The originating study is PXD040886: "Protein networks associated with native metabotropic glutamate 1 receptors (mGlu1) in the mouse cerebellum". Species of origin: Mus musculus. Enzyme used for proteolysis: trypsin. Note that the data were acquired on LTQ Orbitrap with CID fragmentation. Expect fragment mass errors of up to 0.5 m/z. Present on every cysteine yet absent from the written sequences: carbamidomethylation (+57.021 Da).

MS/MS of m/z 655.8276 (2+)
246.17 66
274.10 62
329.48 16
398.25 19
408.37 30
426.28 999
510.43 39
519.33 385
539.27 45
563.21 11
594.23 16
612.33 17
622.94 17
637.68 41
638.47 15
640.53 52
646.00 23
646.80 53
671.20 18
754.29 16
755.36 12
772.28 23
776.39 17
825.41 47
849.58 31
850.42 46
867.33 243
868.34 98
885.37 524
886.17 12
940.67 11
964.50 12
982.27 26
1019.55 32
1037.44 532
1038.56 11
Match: CLPDGQTLPPGR
ID confidence: 0.99
Not ruled out: none in contention
Calculated monoisotopic mass: 1309.6449 Da | Backbone bonds with an ion: 5 of 11 | Protein: Metabotropic glutamate receptor 1 (Grm1, P97772) | Position in protein: 140-151 | Taxon: Mus musculus | Precursor neutral mass: 1309.641 Da | Order not shown by the fragments: C1-L2, P3-D4, G5-Q6, P9-R12
Fragment assignments:
246.17 66 a2
274.10 62 b2
329.48 16 none
398.25 19 none
408.37 30 none
426.28 999 y4
510.43 39 none
519.33 385 y10^2
539.27 45 y5
563.21 11 none
594.23 16 none
612.33 17 none
622.94 17 none
637.68 41 none
638.47 15 none
640.53 52 none
646.00 23 none
646.80 53 p-18^2
671.20 18 b6
754.29 16 b7-18
755.36 12 none
772.28 23 b7
776.39 17 none
825.41 47 y8
849.58 31 none
850.42 46 none
867.33 243 b8-18
868.34 98 none
885.37 524 b8
886.17 12 b8 iso1
940.67 11 none
964.50 12 none
982.27 26 none
1019.55 32 y10-18
1037.44 532 y10
1038.56 11 y10 iso1